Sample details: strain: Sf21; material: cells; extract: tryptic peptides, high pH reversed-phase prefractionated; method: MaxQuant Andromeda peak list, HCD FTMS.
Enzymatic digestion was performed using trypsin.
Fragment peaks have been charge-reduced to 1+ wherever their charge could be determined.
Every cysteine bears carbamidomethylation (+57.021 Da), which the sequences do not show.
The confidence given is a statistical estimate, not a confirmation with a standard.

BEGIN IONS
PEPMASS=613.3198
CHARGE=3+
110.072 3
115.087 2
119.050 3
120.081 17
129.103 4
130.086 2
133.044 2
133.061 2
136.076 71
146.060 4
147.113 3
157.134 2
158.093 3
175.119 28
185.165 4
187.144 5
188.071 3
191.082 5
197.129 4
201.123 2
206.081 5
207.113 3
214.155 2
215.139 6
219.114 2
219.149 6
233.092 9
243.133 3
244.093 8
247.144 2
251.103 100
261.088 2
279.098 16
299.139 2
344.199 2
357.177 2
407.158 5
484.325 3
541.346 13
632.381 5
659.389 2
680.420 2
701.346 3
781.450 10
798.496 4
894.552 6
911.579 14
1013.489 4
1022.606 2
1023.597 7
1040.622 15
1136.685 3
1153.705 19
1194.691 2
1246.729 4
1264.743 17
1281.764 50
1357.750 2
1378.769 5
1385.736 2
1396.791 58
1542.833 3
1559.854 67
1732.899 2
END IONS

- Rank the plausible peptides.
  1. DYYDQLELTRPVAVR [99%]

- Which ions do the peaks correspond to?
  136.076 [imm. Y] | 158.093 [y1-NH3] | 175.119 [y1] | 187.144 [internal LT-CO] | 197.129 [internal PV] | 215.139 [internal LT] | 243.133 [internal LE] | 244.093 [internal DQ] | 251.103 [a2] | 261.088 [b2-H2O] | 279.098 [b2] | 357.177 [internal DQL] | 407.158 [internal YDQ] | 541.346 [y5] | 632.381 [y11-H2O 2+] | 680.420 [y6-NH3] | 798.496 [y7] | 894.552 [y8-NH3] | 911.579 [y8] | 1022.606 [y9-H2O] | 1023.597 [y9-NH3] | 1040.622 [y9] | 1136.685 [y10-NH3] | 1153.705 [y10] | 1264.743 [y11-NH3] | 1281.764 [y11] | 1378.769 [y12-H2O] | 1396.791 [y12] | 1542.833 [y13-NH3] | 1559.854 [y13]

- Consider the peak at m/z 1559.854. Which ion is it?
  The ion y13 accounts for m/z 1559.854: the last 13 residues (YDQLELTRPVAVR), charge 1+.